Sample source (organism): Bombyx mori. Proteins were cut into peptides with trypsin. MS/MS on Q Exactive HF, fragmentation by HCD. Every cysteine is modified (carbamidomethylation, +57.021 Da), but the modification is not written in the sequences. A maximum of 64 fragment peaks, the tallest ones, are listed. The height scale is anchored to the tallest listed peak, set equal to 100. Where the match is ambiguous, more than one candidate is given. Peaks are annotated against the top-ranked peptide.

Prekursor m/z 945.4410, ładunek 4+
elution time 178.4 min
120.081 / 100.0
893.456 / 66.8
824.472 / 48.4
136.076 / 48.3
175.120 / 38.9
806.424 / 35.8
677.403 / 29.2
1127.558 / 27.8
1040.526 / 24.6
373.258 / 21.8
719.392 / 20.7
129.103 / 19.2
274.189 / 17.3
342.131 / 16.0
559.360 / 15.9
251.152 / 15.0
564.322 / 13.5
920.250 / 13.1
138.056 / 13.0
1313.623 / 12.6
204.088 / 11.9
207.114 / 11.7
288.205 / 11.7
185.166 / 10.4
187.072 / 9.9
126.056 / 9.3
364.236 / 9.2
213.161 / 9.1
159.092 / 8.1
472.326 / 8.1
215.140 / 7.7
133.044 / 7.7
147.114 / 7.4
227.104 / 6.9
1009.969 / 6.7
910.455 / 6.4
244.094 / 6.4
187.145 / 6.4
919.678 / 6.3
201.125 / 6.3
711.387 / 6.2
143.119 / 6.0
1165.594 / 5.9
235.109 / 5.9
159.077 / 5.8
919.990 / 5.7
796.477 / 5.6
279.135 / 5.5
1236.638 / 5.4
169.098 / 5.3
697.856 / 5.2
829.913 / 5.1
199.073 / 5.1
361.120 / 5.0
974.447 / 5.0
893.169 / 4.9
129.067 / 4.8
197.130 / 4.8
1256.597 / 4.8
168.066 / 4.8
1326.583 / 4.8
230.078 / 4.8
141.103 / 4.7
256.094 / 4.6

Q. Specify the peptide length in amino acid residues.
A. Residue count: 34.

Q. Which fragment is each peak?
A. 120.081 imm. F, 129.067 int AG, 133.044 imm. C(cam), 136.076 imm. Y, 159.077 int GT, 175.120 y1, 187.072 int DA, 207.114 int SF-CO, 227.104 int PE, 230.078 int ND, 235.109 int SF, 244.094 int DAG, 251.152 b2, 274.189 y2, 342.131 int PED, 361.120 int CEA, 364.236 b3, 373.258 y3, 472.326 y4, 559.360 y5, 564.322 b5, 677.403 b6, 697.856 b13^2, 719.392 y6, 796.477 a7, 806.424 y7, 824.472 b7, 829.913 b15^2, 893.456 y8, 974.447 b17^2, 1009.969 b18^2, 1040.526 y9, 1127.558 y10, 1165.594 b10, 1236.638 b11, 1256.597 y11, 1313.623 y12, 1326.583 b24^2

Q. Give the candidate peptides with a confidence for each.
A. LHIAEIFPEDAGTYTCEAFNDAGESFSSCSVVVR - 99%

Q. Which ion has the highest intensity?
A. At m/z 120.081 the ion is imm. F, which denotes the immonium ion of phenylalanine.

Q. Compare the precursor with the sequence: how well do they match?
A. The calculated value is m/z 945.4304, and the resulting error is +11.2 ppm.